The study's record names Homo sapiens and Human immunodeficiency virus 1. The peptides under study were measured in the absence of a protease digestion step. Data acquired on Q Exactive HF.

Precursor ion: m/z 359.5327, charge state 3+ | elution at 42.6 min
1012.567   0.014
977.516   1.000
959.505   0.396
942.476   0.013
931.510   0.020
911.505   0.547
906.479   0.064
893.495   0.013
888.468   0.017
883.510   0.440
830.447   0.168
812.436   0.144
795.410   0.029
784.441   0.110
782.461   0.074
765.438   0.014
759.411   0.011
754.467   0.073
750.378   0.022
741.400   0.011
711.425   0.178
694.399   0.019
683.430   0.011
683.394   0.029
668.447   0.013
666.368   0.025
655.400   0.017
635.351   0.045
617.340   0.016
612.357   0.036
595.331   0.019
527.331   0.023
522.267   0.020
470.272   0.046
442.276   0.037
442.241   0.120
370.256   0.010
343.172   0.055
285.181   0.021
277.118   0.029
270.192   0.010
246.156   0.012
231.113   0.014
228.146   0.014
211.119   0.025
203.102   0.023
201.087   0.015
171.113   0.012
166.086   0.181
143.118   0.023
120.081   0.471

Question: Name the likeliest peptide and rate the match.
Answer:
- VARDLRAEF (0.99)

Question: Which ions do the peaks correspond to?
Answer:
120.081,F immonium
143.118,a2
166.086,y1
171.113,b2
201.087,internal AE
228.146,internal AR
270.192,internal LR
277.118,y2-18
343.172,internal ARD
442.241,b4
470.272,internal LRAE
522.267,y4
617.340,y5-18
635.351,y5
683.430,a6
694.399,b6-17
711.425,b6
750.378,y6
754.467,a7
765.438,b7-17
782.461,b7
883.510,a8
888.468,y7-18
893.495,b8-18
906.479,y7
911.505,b8
959.505,y8-18
977.516,y8

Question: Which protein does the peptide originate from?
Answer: ADP-ribosylation factor-like protein 6-interacting protein 6 (ARL6IP6, Q8N6S5, Homo sapiens), residues 51 to 59.